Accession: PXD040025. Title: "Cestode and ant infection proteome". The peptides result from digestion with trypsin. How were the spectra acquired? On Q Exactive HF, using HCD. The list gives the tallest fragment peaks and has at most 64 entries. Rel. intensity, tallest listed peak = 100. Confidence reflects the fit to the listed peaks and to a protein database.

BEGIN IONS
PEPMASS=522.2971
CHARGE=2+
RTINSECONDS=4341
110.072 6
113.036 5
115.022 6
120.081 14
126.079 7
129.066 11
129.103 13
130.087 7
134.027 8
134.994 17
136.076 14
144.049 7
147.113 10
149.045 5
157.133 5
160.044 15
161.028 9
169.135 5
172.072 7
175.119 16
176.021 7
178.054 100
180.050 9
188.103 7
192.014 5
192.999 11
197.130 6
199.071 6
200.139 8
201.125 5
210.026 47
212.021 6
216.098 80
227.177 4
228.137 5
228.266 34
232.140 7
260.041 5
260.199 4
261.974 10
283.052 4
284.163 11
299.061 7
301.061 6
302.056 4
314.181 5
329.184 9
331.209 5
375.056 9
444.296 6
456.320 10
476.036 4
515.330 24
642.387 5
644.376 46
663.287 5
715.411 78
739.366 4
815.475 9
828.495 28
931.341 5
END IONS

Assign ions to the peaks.
y1 175.119, y2 232.140, y3 331.209, y4 444.296, y5 515.330, y6 644.376, y7 715.411, y8 828.495, b2 216.098, b3 329.184, y3-17 314.181, b2-17 199.071, a2 188.103

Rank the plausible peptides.
TNIAEALVGR
Estimated confidence: very strong, 99%

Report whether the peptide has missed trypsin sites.
No missed cleavages.